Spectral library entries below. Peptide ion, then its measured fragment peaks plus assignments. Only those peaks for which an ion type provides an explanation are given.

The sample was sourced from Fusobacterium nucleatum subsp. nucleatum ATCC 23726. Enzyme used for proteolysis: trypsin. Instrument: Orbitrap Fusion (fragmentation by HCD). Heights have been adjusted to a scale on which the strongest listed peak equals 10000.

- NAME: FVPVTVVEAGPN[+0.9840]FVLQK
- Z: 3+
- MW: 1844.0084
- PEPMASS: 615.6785
 Peak m/z Intensity       Ion
  169.134      4321 int(VP-28)
  173.129      1378 int(VT-28)
  185.165      1224 int(VL-28)
  197.129      3042   int(VP)
  201.124      2338   int(VT)
  213.087      1174 int(PN[+0.9840])
  213.160      1221   int(VL)
  219.149     10000        a2
  229.119      1707   int(VE)
  242.150      1508   int(LQ)
  247.144      2585        b2
  257.161      1327     y2-18
  258.145      2246     y2-17
  275.172      2172        y2
  280.166      5562 int(PVT-18)
  298.177      5298  int(PVT)
  360.156      1674 int(PN[+0.9840]F)
  362.172      1097 int(N[+0.9840]FV)
  388.256      3823        y3
  397.245      4802 int(VPVT)
  423.741      5010     y7^2+
  459.225      1727 int(PN[+0.9840]FV)
  487.325      3010        y4
  496.314      2805 int(PVTVV)
  544.314      1725        b5
  572.309      1127 int(PN[+0.9840]FVL)
  625.360      3352 int(PVTVVE)
  634.394      3989        y5
  749.421      6631        y6
  846.473      4636        y7
  903.496      3582        y8
  974.533      1649        y9
Confidence: 0.99

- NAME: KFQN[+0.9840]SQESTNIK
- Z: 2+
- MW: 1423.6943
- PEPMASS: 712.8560
 Peak m/z Intensity       Ion
  129.102     10000     y1-18
  130.086      1754     y1-17
  147.113      3376        y1
  216.098      1212   int(SQ)
  258.160       773     b2-18
  260.197      1500        y2
  276.134       671   int(FQ)
  276.171      1461        b2
  357.213       870     y3-17
  374.240      1615        y3
  386.219      1569     b3-18
  404.229      1179        b3
  475.288      1141        y4
  519.257      2133        b4
  562.320      2585        y5
  566.268       841 y10-18^2+
  691.363      1321        y6
  734.348       656        b6
  819.422       614        y7
  863.390      1093        b7
  906.454      4333        y8
 1021.481      4355        y9
 1033.458       652     b9-18
 1051.469       681        b9
 1131.524       633    y10-18
 1132.514      2296    y10-17
 1149.535      1409       y10
 1165.513      1672       b10
 1296.609      1693       y11
Confidence: 0.99

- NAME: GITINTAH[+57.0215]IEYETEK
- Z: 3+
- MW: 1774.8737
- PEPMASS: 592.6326
 Peak m/z Intensity       Ion
  143.118     10000        a2
  147.113      5072        y1
  171.113      2007        b2
  187.144      5649 int(IT-28)
  215.139      1040   int(IT)
  254.150       977     b3-18
  258.145      1240     y2-18
  272.161       998        b3
  276.156       819        y2
  377.204      1582        y3
  480.257      1189 int(TAH[+57.0215]I)
  481.216      1050 int(NTAH[+57.0215])
  553.262       734     y8^2+
  588.782       752     y9^2+
  639.305       682    y10^2+
  687.815      1071 y11-17^2+
  696.328      2481    y11^2+
  752.869       970    y12^2+
  798.352      1025        y6
  803.392      1382    y13^2+
  911.436       955        y7
 1105.516      1389        y8
Confidence: 0.90

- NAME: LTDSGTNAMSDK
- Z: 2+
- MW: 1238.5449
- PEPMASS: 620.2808
 Peak m/z Intensity       Ion
  129.102      4551     y1-18
  130.086      2842     y1-17
  147.113      5420        y1
  187.144     10000        a2
  215.139      4185        b2
  349.172      5771        y3
  480.213      4255        y4
  551.251      3743        y5
  665.294      2612        y6
  766.343      2255        y7
  823.363      3662        y8
  910.395      5288        y9
 1025.423      7764       y10
 1126.472      3162       y11
Confidence: 0.99

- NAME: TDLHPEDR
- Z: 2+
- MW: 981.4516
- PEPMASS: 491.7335
 Peak m/z Intensity       Ion
  110.071      4785 immonium H
  112.087       217 immonium R-17
  158.093       393     y1-17
  175.119      2542        y1
  189.087       430        a2
  199.108       235 int(PE-28)
  217.082      1152        b2
  223.156       715 int(LH-28)
  227.103       316   int(PE)
  235.119       200   int(HP)
  251.151      1250   int(LH)
  258.625       211     y4^2+
  273.120       286     y2-17
  290.147      1992        y2
  318.149       402  y5-18^2+
  327.155      1362     y5^2+
  342.131       272  int(PED)
  366.178       222  int(DLH)
  419.190       313        y3
  439.231       743        a4
  467.226       345        b4
  498.232       259     y4-18
  499.216       769     y4-17
  516.242     10000        y4
  635.292       186     y5-18
  653.302      1339        y5
  766.386       457        y6
Confidence: 0.99